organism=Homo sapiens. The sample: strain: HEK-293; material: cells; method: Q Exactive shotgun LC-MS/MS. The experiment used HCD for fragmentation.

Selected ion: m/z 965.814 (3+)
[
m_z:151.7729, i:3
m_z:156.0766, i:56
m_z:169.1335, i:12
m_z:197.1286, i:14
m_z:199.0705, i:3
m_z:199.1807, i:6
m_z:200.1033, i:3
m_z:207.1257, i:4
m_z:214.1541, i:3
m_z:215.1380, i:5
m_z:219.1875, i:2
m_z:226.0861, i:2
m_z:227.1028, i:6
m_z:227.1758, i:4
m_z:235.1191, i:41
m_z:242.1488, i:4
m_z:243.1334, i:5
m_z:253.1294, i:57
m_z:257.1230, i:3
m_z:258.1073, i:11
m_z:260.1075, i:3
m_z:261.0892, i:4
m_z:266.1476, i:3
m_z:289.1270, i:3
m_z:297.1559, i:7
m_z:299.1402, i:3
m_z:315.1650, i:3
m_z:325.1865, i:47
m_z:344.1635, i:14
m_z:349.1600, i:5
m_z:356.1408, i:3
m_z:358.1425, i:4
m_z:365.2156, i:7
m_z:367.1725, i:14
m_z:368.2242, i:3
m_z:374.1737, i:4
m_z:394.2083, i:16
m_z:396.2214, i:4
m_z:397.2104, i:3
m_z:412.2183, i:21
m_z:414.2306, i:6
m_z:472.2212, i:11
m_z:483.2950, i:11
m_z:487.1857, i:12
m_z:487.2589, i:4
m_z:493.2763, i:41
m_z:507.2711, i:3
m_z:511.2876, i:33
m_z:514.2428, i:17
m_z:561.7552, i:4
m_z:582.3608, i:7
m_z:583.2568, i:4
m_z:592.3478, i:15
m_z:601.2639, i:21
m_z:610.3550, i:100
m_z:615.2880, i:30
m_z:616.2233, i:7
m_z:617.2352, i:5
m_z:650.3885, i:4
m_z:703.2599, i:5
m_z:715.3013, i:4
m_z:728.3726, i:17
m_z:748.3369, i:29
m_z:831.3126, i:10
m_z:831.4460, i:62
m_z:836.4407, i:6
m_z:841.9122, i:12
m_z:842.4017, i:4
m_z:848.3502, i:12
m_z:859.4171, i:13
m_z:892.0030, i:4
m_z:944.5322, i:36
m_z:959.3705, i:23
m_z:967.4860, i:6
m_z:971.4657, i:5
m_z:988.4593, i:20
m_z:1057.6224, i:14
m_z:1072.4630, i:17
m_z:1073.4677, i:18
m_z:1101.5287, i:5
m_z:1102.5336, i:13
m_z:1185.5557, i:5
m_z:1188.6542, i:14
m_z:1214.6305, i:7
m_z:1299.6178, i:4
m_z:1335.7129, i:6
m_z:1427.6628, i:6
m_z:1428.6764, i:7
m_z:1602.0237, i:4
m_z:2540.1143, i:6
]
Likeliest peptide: PVQSVVPEMEESGAQLLLEMLTFNPH
Match confidence: 99%
Modifications: none | Chemical formula: C128H203N31O41S2 | Monoisotopic mass: 2894.4194 Da | Bond coverage: 15 of 25 | Source protein: Cyclin-dependent kinase 4 (CDK4, P11802) | Protein positions: 256-281 | Organism: Homo sapiens | Measured neutral mass: 2894.420 Da
Peak labels: {"156.0766": "y1", "169.1335": "a2", "197.1286": "b2", "199.1807": "internal LL-CO", "200.1033": "internal AQ", "214.1541": "internal QL-CO", "215.1380": "internal LT", "227.1028": "internal PE", "227.1758": "internal LL", "235.1191": "y2-H2O", "242.1488": "internal QL", "243.1334": "internal LE", "253.1294": "y2", "257.1230": "internal GAQ", "261.0892": "internal EM", "297.1559": "internal VQS-H2O", "299.1402": "y5-H2O++", "315.1650": "internal VQS", "325.1865": "b3", "349.1600": "y3-H2O", "358.1425": "internal PEM", "367.1725": "y3", "374.1737": "internal LEM", "394.2083": "b4-H2O", "412.2183": "b4", "483.2950": "a5", "487.1857": "internal PEME", "487.2589": "internal LLEM", "493.2763": "b5-H2O", "511.2876": "b5", "514.2428": "y4", "582.3608": "a6", "592.3478": "b6-H2O", "610.3550": "b6", "615.2880": "y5", "616.2233": "internal PEMEE", "703.2599": "internal PEMEES", "728.3726": "y6", "859.4171": "y7", "967.4860": "b9", "988.4593": "y8", "1214.6305": "y10"}